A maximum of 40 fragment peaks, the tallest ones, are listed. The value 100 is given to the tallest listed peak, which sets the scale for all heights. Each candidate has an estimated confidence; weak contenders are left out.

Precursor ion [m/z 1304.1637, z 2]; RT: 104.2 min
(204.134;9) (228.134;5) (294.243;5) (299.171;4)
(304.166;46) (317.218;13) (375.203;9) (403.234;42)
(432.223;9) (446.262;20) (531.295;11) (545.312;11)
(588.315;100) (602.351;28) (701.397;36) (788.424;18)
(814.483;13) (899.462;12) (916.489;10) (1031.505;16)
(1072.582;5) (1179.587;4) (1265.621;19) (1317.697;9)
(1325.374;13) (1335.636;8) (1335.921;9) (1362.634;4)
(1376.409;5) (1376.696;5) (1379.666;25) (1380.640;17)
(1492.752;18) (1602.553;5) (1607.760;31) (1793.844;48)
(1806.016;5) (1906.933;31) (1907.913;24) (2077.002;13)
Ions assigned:
204.13	y2 +GK
317.22	y3 +L
446.26	y4 +E
602.35	y6 +GV
788.42	y7 +W
916.49	y8 +Q
1031.51	y9 +D
1265.62	y11 +SF
1379.67	y12 +N
1492.75	y13 +I
1607.76	y14 +D
1793.84	y15 +W
1906.93	y16 +I
304.17	b2 +(carb)-IF
403.23	b3 +V
531.30	b4 +Q
588.32	b5 +G
701.40	b6 +I
814.48	b7 +I
899.46	y8-NH3
1362.63	y12-NH3
228.13	internal VQ
299.17	internal QGI
375.20	internal FVQ
432.22	internal FVQG
Peptide call: (carb)-IFVQGIIWDINSFDQWGVELGK - high, 99%
PTMs: carbamylation on the N-terminus; Formula: C123H179N29O34; Share of listed intensity explained: 81%; Bonds covered: 17 of 21; From protein: Glucose-6-phosphate isomerase (GPI, P06744)

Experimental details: Organism: Homo sapiens. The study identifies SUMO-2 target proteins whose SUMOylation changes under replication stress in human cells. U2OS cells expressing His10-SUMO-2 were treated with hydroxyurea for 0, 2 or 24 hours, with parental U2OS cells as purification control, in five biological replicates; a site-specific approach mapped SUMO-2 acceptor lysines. Sample details: strain: U2OS; treatment: hydroxyurea; time: 2 h; extract: His10-SUMO-2 conjugate purification (denaturing). Proteolysis was carried out with trypsin. These are HCD spectra.